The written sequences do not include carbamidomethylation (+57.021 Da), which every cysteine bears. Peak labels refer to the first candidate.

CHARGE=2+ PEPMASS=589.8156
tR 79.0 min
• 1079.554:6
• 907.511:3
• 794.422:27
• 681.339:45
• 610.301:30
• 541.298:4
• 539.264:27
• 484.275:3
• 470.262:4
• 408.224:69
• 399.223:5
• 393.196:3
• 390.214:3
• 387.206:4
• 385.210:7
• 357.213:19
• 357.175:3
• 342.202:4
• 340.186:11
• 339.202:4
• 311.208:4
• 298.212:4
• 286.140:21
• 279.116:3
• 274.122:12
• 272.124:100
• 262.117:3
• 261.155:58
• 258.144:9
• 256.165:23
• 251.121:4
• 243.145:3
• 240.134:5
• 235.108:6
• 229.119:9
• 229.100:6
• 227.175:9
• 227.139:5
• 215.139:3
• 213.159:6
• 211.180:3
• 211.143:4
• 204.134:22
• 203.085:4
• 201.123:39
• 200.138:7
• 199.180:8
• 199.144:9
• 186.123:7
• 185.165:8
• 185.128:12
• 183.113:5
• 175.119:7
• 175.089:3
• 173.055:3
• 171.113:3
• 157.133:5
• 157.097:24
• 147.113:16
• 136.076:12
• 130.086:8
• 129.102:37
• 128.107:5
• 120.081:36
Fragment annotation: 147.113 (y1 +K) | 204.134 (y2 +G) | 261.155 (y3 +G) | 408.224 (y4 +F) | 539.264 (y5 +M) | 610.301 (y6 +A) | 681.339 (y7 +A) | 794.422 (y8 +L) | 907.511 (y9 +I) | 1079.554 (y11 +GD) | 157.097 (b2 +VG) | 272.124 (b3 +D) | 385.210 (b4 +I) | 130.086 (y1-NH3) | 186.123 (y2-H2O) | 243.145 (y3-H2O) | 390.214 (y4-H2O) | 129.102 (a2) | 357.213 (a4) | 157.133 (LA-CO internal) | 173.055 (GD internal) | 175.089 (AM-CO internal) | 185.128 (LA internal) | 199.180 (IL-CO internal) | 201.123 (DI-CO internal) | 203.085 (AM internal) | 227.175 (IL internal) | 229.119 (DI internal) | 251.121 (MF-CO internal) | 256.165 (LAA internal) | 262.117 (FGG internal) | 274.122 (AAM internal) | 279.116 (MF internal) | 286.140 (GDI internal) | 298.212 (ILA internal) | 342.202 (DIL internal) | 387.206 (LAAM internal) | 399.223 (GDIL internal) | 120.081 (imm. F)
Peptide call: VGDILAAMFGGK
Confidence: 99%
Elemental formula: C53H87N13O15S; Precursor mass error: +0.1 ppm; Explained intensity: 84%; Protein's organism: Treponema denticola; Precursor neutral mass: 1177.617 Da; Order taken from the database: none

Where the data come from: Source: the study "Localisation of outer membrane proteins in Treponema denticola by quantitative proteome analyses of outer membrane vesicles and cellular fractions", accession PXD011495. The sample was taken from Treponema denticola ATCC 35405. Recorded for this sample: strain: ATCC 35405. The proteins were cleaved with trypsin. The mass spectrometer was Q Exactive.